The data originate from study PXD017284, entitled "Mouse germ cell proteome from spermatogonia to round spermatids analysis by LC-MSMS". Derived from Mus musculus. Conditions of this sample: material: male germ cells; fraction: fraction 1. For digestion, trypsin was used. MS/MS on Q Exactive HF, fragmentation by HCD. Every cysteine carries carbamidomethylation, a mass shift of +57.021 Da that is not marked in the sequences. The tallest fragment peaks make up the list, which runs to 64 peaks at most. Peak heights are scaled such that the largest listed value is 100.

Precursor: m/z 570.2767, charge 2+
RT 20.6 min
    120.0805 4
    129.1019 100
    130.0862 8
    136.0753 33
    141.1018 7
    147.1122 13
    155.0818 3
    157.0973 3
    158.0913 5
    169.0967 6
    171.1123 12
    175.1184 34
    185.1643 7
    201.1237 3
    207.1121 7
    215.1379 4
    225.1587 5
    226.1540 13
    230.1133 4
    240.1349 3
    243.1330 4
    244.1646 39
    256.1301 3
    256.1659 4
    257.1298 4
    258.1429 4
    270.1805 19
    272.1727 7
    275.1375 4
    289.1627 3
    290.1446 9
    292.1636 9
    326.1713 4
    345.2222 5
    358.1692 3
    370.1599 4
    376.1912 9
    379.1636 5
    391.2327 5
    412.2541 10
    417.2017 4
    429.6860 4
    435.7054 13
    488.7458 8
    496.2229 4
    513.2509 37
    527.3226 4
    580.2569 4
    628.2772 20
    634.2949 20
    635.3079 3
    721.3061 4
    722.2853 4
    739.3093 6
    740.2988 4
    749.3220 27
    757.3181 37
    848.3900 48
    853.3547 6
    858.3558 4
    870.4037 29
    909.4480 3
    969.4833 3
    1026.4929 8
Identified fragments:
| m/z | ion |
|---|---|
| 848.3900 | y7 |
| 175.1184 | y1 |
| 136.0753 | imm. Y |
| 749.3220 | y6 |
| 634.2949 | y5 |
| 292.1636 | b2 |
| 488.7458 | y8++ |
| 158.0913 | y1-NH3 |
| 345.2222 | y3 |
| 391.2327 | b3 |
| 275.1375 | b2-NH3 |
Top candidate: YKVDCEAVR (confidence 99%)
Chemical formula: C48H78N14O16S
Monoisotopic mass: 1138.5441 Da
Backbone bonds with an ion: 6 of 8
Protein's organism: Mus musculus
Measured neutral mass: 1138.539 Da
Probably mixed in: LGVIEDHSNR (2+, m/z 570.29): b2 171.1123, b3 270.1805, y2 289.1627, y3 376.1912, y4 513.2509, y5 628.2772, y6 757.3181, y7 870.4037, y9 1026.4929